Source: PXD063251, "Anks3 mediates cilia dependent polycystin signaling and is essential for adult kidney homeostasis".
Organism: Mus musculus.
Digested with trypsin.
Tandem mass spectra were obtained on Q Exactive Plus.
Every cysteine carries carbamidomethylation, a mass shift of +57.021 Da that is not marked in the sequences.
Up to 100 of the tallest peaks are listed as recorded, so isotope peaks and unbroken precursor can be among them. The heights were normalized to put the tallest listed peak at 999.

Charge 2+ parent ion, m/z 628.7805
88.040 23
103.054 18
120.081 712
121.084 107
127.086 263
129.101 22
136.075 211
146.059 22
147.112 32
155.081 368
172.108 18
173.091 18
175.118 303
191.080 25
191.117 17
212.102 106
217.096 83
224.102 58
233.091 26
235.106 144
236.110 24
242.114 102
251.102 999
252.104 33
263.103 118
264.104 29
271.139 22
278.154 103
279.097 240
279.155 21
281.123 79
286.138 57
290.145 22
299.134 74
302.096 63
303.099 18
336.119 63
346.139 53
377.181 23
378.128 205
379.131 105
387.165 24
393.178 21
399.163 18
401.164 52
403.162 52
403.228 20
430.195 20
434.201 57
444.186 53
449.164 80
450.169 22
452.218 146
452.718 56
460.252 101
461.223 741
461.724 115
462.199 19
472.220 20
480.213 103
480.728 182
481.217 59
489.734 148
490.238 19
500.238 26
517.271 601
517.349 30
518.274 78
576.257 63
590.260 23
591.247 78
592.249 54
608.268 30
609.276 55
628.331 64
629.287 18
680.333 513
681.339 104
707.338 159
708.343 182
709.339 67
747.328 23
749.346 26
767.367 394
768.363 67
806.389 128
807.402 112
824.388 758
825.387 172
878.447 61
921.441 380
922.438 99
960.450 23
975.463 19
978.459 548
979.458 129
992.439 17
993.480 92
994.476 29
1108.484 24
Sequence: DYGPGSYGGLDR
Posterior probability: 0.99
PTMs: none
Precursor error: -0.4 ppm
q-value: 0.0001
Observed mass: 1255.546 Da
Marked peaks: [(88.040, "a1"), (127.086, "int GP-CO"), (136.075, "imm. Y"), (155.081, "int GP"), (175.118, "y1"), (212.102, "int GPG"), (224.102, "int PGS-H2O"), (242.114, "int PGS"), (251.102, "a2"), (252.104, "a2 M+1"), (279.097, "b2"), (286.138, "int GLD"), (290.145, "y2"), (299.134, "int GPGS"), (336.119, "b3"), (403.228, "y3"), (452.218, "y9-H2O²⁺"), (452.718, "y9-H2O²⁺ M+1"), (460.252, "y4"), (461.223, "y9²⁺"), (461.724, "y9²⁺ M+1"), (462.199, "int PGSYG"), (480.728, "y10-H2O²⁺"), (489.734, "y10²⁺"), (490.238, "y10²⁺ M+1"), (517.271, "y5"), (518.274, "y5 M+1"), (680.333, "y6"), (681.339, "y6 M+1"), (767.367, "y7"), (824.388, "y8"), (825.387, "y8 M+1"), (921.441, "y9"), (922.438, "y9 M+1"), (960.450, "y10-H2O"), (978.459, "y10"), (979.458, "y10 M+1")]
Probably co-isolated: FDDAVVQSDMK (2+, m/z 627.79): y1 147.112, b2 263.103, y2 278.154, b3 378.128, y3 393.178, b4 449.164, y4 480.213, y5 608.268, y6 707.338